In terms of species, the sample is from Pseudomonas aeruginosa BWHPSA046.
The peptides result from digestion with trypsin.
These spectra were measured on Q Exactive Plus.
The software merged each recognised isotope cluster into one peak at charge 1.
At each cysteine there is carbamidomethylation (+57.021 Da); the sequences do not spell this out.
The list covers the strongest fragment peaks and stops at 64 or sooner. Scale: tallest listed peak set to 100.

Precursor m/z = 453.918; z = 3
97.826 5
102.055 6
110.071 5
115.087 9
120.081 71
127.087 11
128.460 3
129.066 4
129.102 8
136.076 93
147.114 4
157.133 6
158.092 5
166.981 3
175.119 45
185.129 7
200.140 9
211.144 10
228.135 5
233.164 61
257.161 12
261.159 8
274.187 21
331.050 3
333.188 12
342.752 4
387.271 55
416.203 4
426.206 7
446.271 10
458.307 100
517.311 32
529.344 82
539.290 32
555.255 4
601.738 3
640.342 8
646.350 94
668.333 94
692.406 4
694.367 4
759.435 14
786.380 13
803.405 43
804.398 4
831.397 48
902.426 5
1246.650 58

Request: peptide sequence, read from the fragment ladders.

Taking the precursor at m/z 453.918 with its charge of 3+, we get a neutral mass of 1358.732 Da.

Start at 19.018 (water plus a proton) and follow the y series from the C-terminus:
y1 175.119: +156.101 = R
y2 274.187: +99.068 = V
y3 387.271: +113.084 = L/I
y4 458.307: +71.036 = A
y5 529.344: +71.037 = A
y6 692.406: +163.062 = Y
y? 1246.650: +554.244 = residues not identified by this step
How far from the last y ion to MH+? 113.09 = L/I

The b series is read from the N-terminus and starts from a proton (1.007):
b? 539.290: +538.283 = residues not identified by this step
b? 668.333: +129.043 = E
b? 831.397: +163.064 = Y
b? 902.426: +71.029 = A

Between the cleavages of b 539.290 and y 1246.650, by the precursor mass: 425.19 = residues not identified by this step

Combined: L[425.19]EYAALVR. These steps give only the mass of each gap. L stands for leucine or isoleucine, which have the same mass.

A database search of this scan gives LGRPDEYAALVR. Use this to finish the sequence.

425.19: GRPD, 425.202 by calculation
Calculated mass 1358.731 Da; observed 1358.732 Da.

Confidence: confident
Matched peaks: y1 +R (175.119), y2 +V (274.187), y3 +L (387.271), y4 +A (458.307), y5 +A (529.344), y6 +Y (692.406), y11 (1246.650), b5 (539.290), b6 +E (668.333), b7 +Y (831.397), b7²⁺ (416.203), b8 +A (902.426), y1-NH3 (158.092), y2-NH3 (257.161), a6 (640.342), a7 (803.405), internal AL-CO (157.133), internal AL (185.129), internal GRPD (426.206), imm(E) (102.055), imm(Y) (136.076)